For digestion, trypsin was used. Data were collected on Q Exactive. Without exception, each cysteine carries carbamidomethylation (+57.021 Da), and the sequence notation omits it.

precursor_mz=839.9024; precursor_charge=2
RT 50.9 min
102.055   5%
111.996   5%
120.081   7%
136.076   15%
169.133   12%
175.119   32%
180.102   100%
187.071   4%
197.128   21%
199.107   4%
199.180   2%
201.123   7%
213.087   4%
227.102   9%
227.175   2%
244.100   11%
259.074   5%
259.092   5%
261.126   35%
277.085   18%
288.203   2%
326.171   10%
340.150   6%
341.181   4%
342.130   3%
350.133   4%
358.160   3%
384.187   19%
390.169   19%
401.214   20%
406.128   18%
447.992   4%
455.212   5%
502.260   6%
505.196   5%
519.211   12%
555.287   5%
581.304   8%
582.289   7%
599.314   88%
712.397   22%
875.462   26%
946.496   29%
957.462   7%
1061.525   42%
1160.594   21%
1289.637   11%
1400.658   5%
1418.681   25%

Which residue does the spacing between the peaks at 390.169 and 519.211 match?
A difference of 129.042 is observed; it matches glutamate (E), residue mass 129.043.

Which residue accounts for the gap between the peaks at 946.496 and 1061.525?
Gap 115.029: aspartate (D), residue mass 115.027.

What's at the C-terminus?
Arginine, i.e. R.

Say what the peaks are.
- y(1) +R, 175.12
- y(3) +PE, 401.21
- y(4) +T, 502.26
- y(5) +P, 599.31
- y(6) +I, 712.40
- y(7) +Y, 875.46
- y(8) +A, 946.50
- y(9) +D, 1061.53
- y(10) +V, 1160.59
- y(11) +E, 1289.64
- y(12) +E, 1418.68
- b(2) +LM[+15.9949], 261.13
- b(3) +E, 390.17
- b(4) +E, 519.21
- y(3)-NH3, 384.19
- y(5)-H2O, 581.30
- y(5)-NH3, 582.29
- y(12)-H2O, 1400.66
- b(2)-CH4SO, 197.13
- b(3)-CH4SO, 326.17
- b(4)-CH4SO, 455.21
- int. DA, 187.07
- int. PT, 199.11
- int. PE, 227.10
- int. M[+15.9949]E-H2O, 259.07
- int. EE, 259.09
- int. M[+15.9949]E, 277.09
- int. EEV-H2O, 340.15
- int. DAY, 350.13
- int. EEV, 358.16
- int. M[+15.9949]EE, 406.13
- int. M[+15.9949]EEV, 505.20
- imm. E, 102.06
- imm. Y, 136.08

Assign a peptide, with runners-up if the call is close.
LM[+15.9949]EEVDAYIPTPER - very strong

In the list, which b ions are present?
b2, b3 and b4.

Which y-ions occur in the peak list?
y1, y3, y4, y5, y6, y7, y8, y9, y10, y11 and y12.

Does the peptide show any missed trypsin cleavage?
Zero.

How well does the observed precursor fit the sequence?
A theoretical m/z of 839.9033 puts the error at -1.0 ppm.